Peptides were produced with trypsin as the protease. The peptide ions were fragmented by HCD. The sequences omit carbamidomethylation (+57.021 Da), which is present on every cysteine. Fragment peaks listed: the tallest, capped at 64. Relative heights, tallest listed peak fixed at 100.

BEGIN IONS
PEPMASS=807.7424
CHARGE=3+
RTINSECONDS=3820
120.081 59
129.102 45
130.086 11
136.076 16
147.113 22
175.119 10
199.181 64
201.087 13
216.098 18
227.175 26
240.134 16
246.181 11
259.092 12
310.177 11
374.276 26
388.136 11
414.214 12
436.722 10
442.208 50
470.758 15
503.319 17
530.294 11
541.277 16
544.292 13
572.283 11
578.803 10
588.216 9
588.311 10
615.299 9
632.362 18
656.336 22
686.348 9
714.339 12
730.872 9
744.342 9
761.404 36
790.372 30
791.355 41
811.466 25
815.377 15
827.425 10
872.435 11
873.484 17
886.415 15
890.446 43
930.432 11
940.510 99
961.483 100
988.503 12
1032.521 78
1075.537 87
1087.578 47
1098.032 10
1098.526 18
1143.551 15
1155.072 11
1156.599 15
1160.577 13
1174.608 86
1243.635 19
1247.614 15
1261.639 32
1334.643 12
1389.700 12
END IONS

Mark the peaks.
* 147.113 = y1 +K
* 246.181 = y2 +V
* 374.276 = y3 +K
* 503.319 = y4 +E
* 632.362 = y5 +E
* 761.404 = y6 +E
* 890.446 = y7 +E
* 961.483 = y8 +A
* 1032.521 = y9 +A
* 1160.577 = y10 +Q
* 1247.614 = y11 +S
* 1334.643 = y12 +S
* 1098.032 = y19++
* 227.175 = b2 +LL
* 811.466 = b7
* 940.510 = b8 +E
* 470.758 = b8++
* 1087.578 = b9 +F
* 544.292 = b9++
* 1174.608 = b10 +S
* 1261.639 = b11 +S
* 1389.700 = b12 +Q
* 730.872 = b13++ +A
* 129.102 = y1-H2O
* 130.086 = y1-NH3
* 872.435 = y7-H2O
* 436.722 = y7-H2O++
* 1143.551 = y10-NH3
* 572.283 = y10-NH3++
* 615.299 = y11-H2O++
* 1156.599 = b10-H2O
* 578.803 = b10-H2O++
* 1243.635 = b11-H2O
* 686.348 = b12-H2O++
* 199.181 = a2
* 201.087 = int AE
* 216.098 = int SQ
* 259.092 = int EE
* 388.136 = int EEE
* 120.081 = imm. F
* 1098.526 = y19++ isotope

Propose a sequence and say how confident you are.
LLEDRLAEFSSQAAEEEEKVK
Probability: 99%
Next best: none in contention

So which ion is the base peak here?
That peak, m/z 961.483, is y8: the last 8 residues (AEEEEKVK), charge 1+.

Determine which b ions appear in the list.
b2, b7, b8, b9, b10, b11, b12 and b13.

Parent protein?
Myosin-14 (MYH14, Q7Z406), residues 1020 to 1040.

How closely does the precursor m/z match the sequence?
Since the calculated m/z is 807.7430, the error works out to -0.7 ppm.